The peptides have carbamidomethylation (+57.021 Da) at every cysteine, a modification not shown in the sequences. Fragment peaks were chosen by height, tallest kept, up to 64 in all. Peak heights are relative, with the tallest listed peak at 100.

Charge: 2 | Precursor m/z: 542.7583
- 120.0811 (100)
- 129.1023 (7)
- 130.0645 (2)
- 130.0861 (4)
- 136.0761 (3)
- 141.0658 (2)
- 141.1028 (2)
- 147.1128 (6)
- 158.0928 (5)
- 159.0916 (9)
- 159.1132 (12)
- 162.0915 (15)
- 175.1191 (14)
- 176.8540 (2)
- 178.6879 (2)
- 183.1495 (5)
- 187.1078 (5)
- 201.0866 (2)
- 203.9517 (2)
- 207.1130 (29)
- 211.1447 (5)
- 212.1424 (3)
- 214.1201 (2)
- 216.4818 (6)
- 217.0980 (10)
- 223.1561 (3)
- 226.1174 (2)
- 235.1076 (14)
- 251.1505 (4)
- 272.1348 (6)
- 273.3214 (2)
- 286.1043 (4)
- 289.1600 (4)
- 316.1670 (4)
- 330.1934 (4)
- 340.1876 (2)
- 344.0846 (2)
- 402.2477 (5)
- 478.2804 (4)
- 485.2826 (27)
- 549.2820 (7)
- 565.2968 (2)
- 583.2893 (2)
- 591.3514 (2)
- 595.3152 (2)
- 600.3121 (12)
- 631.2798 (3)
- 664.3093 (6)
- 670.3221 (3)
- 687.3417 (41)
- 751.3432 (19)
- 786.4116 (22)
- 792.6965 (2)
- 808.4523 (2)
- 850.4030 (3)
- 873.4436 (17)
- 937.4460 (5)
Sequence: FSVSDM[Oxidation]INR [0.99]
Mods: oxidation on M6
Explained intensity: 75%
Backbone bonds with an ion: 8 of 8
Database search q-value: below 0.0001
From protein: ATP-dependent 6-phosphofructokinase (pfkA, B4F159)
Residues: 59-67
Protein's organism: Proteus mirabilis
Order not fixed by the main ion series: none
Fragment annotation:
ion	m/z
imm F	120.0811
y6-CH4SO	687.3417
a2	207.1130
y4-CH4SO	485.2826
y7-CH4SO	786.4116
y6	751.3432
y8-CH4SO	873.4436
y1	175.1191
b2	235.1076
internal SV-CO	159.1132
y5-CH4SO	600.3121
b2-H2O	217.0980
y4	549.2820
y2-NH3	272.1348
y5	664.3093
y1-NH3	158.0928
y3	402.2477
internal SV	187.1078
y8	937.4460
b3-H2O	316.1670
y2	289.1600
y7	850.4030

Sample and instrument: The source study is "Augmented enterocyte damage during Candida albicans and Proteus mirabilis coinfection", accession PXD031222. Species listed for the study: Candida albicans and Proteus mirabilis HI4320. The sample: strain: HI4320; medium: KBM cell culture medium; treatment: none (unconditioned medium); time: 5 h. For digestion, trypsin was used. Measurements were performed with Q Exactive HF as the instrument.